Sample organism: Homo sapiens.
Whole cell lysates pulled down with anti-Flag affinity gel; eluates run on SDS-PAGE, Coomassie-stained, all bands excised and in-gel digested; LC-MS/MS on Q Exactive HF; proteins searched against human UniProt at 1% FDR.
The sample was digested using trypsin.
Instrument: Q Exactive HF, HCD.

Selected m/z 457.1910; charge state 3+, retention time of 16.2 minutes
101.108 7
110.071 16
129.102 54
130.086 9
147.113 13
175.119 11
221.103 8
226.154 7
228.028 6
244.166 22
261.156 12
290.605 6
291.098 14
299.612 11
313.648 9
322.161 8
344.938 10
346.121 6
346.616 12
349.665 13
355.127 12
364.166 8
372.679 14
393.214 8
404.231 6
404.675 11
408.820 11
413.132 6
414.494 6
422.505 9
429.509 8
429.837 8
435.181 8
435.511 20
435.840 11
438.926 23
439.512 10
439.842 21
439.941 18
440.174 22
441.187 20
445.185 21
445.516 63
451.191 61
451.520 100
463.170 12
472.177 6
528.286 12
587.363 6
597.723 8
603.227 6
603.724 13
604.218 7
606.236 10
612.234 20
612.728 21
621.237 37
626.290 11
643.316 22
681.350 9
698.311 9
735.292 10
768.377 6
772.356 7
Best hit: KRNEDEDSPNK with a calcium ion in place of two protons (+37.947 Da); the site is not settled
Assignment confidence: very likely
Source protein: Large ribosomal subunit protein eL31 (RPL31, P62899); Organism: Homo sapiens; Measured neutral mass: 1368.551 Da
Interpreted peaks:
451.52  precursor-NH3³⁺
451.19  precursor-H2O³⁺
129.10  y1-H2O
621.24  y10²⁺
643.32  b5
612.73  y10-NH3²⁺
612.23  b10²⁺
291.10  y5-NH3²⁺
603.72  b10-NH3²⁺
147.11  y1
355.13  y6-H2O²⁺
463.17  b7²⁺
261.16  y2
528.29  b4
626.29  b5-NH3
299.61  y5²⁺
313.65  b5-NH3²⁺
130.09  y1-NH3
322.16  b5²⁺
101.11  a1
772.36  b6
413.13  y7-NH3²⁺
603.23  b10-H2O²⁺
290.61  y5-H2O²⁺
414.49  y10³⁺